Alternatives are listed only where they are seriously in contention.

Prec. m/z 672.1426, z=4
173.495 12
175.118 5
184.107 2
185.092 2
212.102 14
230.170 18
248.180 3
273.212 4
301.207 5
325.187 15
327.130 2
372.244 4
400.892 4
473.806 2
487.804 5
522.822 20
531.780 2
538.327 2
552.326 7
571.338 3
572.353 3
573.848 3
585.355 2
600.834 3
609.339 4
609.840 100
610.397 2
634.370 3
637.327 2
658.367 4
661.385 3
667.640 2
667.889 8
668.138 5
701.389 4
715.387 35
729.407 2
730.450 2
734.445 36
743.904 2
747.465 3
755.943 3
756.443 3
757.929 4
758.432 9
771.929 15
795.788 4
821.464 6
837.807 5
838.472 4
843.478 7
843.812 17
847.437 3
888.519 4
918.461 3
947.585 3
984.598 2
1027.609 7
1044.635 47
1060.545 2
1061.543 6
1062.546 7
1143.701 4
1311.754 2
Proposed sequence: (tmt)-AASGTK(tmt)EDPNLVPSITNK(tmt)R, probability 0.99
Calculated monoisotopic mass: 2684.5430 Da
Precursor mass error: -0.6 ppm
Matched intensity: 73%
Cleavages seen: 12 of 18
Protein: Cytochrome c oxidase subunit 5B, mitochondrial (COX5B, Q5S3G4)
Location: 69-87
Species: Sus scrofa
Interpreted peaks: 175.12 = y(1) | 747.47 = y(4) | 947.59 = y(6) | 1044.64 = y(7) | 522.82 = y(7)^2 | 1143.70 = y(8) | 572.35 = y(8)^2 | 734.45 = y(11)^2 | 795.79 = y(18)^3 | 301.21 = b(1) | 372.24 = b(2) | 487.80 = b(6)^2 | 552.33 = b(7)^2 | 609.84 = b(8)^2 | 658.37 = b(9)^2 | 715.39 = b(10)^2 | 771.93 = b(11)^2 | 821.46 = b(12)^2 | 1027.61 = y(7)-NH3 | 600.83 = b(8)-H2O^2 | 273.21 = a(1) | 667.64 = parent-H2O^4 | 667.89 = parent-NH3^4 | 184.11 = int. PN-CO | 185.09 = int. PS | 212.10 = int. PN | 325.19 = int. PNL | 327.13 = int. DPN | 230.17 = intact tag | 668.14 = parent-NH3^4 iso1

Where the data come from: The sample originates from Sus scrofa domesticus. Sample conditions: strain: Large White; material: myocardial tissue. Protein digestion was performed with trypsin. Fragmentation was carried out by HCD, with Orbitrap Fusion as the instrument.